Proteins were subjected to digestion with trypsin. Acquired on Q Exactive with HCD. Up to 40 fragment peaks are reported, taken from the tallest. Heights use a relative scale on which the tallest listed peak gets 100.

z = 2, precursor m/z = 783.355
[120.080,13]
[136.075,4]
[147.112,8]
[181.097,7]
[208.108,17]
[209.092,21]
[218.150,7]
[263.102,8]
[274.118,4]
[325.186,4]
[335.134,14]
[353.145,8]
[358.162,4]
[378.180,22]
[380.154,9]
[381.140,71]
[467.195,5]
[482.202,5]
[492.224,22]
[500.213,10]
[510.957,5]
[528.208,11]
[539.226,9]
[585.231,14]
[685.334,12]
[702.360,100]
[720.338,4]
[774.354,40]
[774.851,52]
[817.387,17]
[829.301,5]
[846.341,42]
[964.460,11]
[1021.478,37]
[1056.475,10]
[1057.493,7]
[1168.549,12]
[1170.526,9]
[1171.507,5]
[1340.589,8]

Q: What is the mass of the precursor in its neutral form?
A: 1564.695 Da, which is the difference m/z − 1.00728 multiplied by 2.

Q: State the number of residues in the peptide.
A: Residues: 14.

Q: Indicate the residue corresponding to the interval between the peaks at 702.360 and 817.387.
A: Observed difference: 115.027. Matching residue: aspartate (D). Residue mass: 115.027.

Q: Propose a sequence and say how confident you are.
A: QPGDFGFDPLNC[+57.0215]AK, 0.99

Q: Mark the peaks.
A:
120.080 immonium F
147.112 y1
208.108 b2-H2O
209.092 b2-NH3
218.150 y2
263.102 internal DF
325.186 internal PLN
378.180 y3
380.154 b4-H2O
381.140 b4-NH3
467.195 internal DFGF
492.224 y4
528.208 b5-NH3
585.231 b6-NH3
685.334 y6-NH3
702.360 y6
774.354 prec-H2O++
774.851 prec-H2O++ isotope
817.387 y7
846.341 b8-H2O
964.460 y8
1021.478 y9
1056.475 b10-H2O
1168.549 y10
1170.526 b11-H2O
1171.507 b11-NH3
1340.589 y12